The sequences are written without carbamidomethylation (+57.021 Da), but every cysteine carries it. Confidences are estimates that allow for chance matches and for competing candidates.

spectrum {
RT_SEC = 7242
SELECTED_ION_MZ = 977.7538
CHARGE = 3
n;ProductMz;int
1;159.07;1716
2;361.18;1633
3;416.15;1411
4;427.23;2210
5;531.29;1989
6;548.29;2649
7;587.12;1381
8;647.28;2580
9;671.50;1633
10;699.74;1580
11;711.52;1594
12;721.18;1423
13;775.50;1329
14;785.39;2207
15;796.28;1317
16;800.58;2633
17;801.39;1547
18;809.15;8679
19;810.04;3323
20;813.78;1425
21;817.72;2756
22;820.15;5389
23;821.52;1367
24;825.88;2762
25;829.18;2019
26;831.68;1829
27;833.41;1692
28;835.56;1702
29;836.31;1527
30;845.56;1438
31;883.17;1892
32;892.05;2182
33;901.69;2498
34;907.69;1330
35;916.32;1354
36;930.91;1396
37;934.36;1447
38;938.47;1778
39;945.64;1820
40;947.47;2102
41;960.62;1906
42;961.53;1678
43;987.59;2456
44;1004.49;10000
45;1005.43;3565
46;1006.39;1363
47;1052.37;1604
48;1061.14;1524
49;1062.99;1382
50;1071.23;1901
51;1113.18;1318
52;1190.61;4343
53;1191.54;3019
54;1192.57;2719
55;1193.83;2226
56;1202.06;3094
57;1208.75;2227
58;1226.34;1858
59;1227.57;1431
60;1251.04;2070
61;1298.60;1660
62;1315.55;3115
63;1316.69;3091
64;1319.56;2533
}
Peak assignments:
imm. W 159.07
b5 or y3-NH3 416.15
b6 531.29
y4 548.29
y5 647.28
y13++ 809.15
y6 833.41
y14-H2O++ 835.56
y15++ 901.69
y7 947.47
y8 1004.49
y8 iso1 1005.43
y9 1190.61
y9 iso1 1191.54
b13 1315.55
b13 iso1 1316.69
y10 1319.56
Assignment: GLSSADPNSDWNAPAEEWGNWVDEER
Estimated confidence: good, 90%
Intensity explained: 39%
Cleavages seen: 10 of 25
Source protein: Protein LYRIC (MTDH, Q86UE4)
Position in protein: 384-409
Species: Homo sapiens
Neutral mass: 2930.240 Da
Cleavage: one end was not made by the enzyme
Order taken from the database: G1-D6, P7-W11, N12-A13, P14-E16, D23-R26

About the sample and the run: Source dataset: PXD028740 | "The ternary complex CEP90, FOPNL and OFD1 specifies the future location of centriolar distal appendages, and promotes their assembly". The sample was sourced from Homo sapiens. Experimental condition: strain: HEK293 Flp-In T-REx; material: centrosome-nucleus complexes; extract: streptavidin pull-down (BioID). Digested with trypsin. Instrument: Orbitrap Fusion (fragmentation by CID). Fragment tolerance: 0.5 m/z.